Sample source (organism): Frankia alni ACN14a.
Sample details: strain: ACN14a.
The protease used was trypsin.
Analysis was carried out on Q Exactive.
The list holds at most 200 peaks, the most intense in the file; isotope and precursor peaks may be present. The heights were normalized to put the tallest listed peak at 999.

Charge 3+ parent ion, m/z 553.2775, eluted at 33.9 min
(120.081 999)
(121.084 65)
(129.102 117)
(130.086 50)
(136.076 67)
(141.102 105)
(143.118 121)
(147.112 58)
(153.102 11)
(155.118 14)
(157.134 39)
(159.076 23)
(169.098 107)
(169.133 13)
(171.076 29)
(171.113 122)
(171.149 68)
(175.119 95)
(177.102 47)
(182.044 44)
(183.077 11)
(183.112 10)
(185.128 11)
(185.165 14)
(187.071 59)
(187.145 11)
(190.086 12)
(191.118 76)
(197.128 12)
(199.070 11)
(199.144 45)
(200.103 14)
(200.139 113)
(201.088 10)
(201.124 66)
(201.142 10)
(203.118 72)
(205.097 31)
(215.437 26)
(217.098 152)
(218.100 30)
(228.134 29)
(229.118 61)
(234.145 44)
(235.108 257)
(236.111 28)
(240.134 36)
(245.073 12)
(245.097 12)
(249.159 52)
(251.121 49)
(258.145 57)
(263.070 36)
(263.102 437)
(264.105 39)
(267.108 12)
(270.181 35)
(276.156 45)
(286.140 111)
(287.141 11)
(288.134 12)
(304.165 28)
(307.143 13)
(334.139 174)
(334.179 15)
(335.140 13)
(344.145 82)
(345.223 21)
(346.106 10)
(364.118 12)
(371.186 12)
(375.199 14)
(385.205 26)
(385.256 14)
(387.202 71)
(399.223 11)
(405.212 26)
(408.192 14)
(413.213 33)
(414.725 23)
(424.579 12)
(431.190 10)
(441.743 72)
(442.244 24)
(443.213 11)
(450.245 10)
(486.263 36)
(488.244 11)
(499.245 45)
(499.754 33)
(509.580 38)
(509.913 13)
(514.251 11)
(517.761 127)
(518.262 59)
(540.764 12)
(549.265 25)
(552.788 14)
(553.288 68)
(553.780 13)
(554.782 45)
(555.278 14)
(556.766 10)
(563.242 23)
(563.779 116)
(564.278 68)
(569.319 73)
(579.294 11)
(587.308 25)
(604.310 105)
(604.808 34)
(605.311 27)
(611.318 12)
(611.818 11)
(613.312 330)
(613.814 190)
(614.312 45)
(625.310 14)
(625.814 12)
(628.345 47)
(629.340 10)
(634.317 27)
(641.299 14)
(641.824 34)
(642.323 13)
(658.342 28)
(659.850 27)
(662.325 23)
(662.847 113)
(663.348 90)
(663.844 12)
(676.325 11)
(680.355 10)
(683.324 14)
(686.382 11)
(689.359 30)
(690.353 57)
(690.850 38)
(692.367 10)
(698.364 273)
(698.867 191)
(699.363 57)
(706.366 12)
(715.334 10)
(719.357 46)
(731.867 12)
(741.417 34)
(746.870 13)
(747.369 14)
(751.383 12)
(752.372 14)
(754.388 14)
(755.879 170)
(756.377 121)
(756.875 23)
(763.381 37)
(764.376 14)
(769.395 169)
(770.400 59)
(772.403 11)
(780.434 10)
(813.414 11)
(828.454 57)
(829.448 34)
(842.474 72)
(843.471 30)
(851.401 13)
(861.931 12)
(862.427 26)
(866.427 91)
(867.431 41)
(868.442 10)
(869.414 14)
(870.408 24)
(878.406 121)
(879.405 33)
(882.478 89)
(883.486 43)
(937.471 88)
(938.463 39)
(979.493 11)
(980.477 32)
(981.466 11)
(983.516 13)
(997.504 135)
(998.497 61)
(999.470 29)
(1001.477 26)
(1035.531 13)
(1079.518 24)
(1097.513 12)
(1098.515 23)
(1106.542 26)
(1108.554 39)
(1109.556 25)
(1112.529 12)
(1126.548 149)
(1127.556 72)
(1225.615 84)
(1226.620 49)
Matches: {"FDAVVEDIAERHEK": 0.99}
PTMs: none
Molecular formula: C72H112N20O25
Error: -0.0 ppm
Bond coverage: 13 of 13
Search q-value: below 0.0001
Source protein: Protein translocase subunit SecA (secA, Q0RR55)
Position in protein: 415-428
Protein's organism: Frankia alni
Residues the ladder does not order: none
Peak annotations:
* 147.112 = y1
* 276.156 = y2
* 413.213 = y3
* 569.319 = y4
* 698.364 = y5
* 769.395 = y6
* 385.205 = y6^2+
* 882.478 = y7
* 441.743 = y7^2+
* 997.504 = y8
* 1126.548 = y9
* 563.779 = y9^2+
* 1225.615 = y10
* 613.312 = y10^2+
* 662.847 = y11^2+
* 755.879 = y13^2+
* 263.102 = b2
* 334.139 = b3
* 129.102 = y1-H2O
* 130.086 = y1-NH3
* 258.145 = y2-H2O
* 680.355 = y5-H2O
* 751.383 = y6-H2O
* 752.372 = y6-NH3
* 979.493 = y8-H2O
* 980.477 = y8-NH3
* 604.310 = y10-H2O^2+
* 689.359 = y12-H2O^2+
* 746.870 = y13-H2O^2+
* 683.324 = b12-NH3^2+
* 235.108 = a2
* 143.118 = int(AV-CO)
* 157.134 = int(IA-CO)
* 159.076 = int(DA-CO)
* 171.113 = int(AV)
* 171.149 = int(VV-CO)
* 183.077 = int(AE-H2O)
* 185.128 = int(IA)
* 187.071 = int(DA)
* 199.144 = int(VV)
* 201.088 = int(AE)
* 201.124 = int(VE-CO)
* 229.118 = int(VE)
* 267.108 = int(HE)
* 270.181 = int(AVV)
* 286.140 = int(DAV)
* 344.145 = int(VED)
* 399.223 = int(AVVE)
* 443.213 = int(VVED)
* 120.081 = imm. F
* 121.084 = imm. F iso1
* 236.111 = a2 iso1
* 264.105 = b2 iso1
* 287.141 = int(DAV) iso1
* 335.140 = b3 iso1
* 442.244 = y7^2+ iso1
* 564.278 = y9^2+ iso1
* 604.808 = y10-H2O^2+ iso1
* 605.311 = y10-H2O^2+ iso2
* 613.814 = y10^2+ iso1
* 614.312 = y10^2+ iso2
* 663.348 = y11^2+ iso1
* 663.844 = y11^2+ iso2
* 699.363 = y5 iso1
* 747.369 = y13-H2O^2+ iso1
* 756.377 = y13^2+ iso1
* 756.875 = y13^2+ iso2
* 770.400 = y6 iso1
* 883.486 = y7 iso1
* 1127.556 = y9 iso1
* 1226.620 = y10 iso1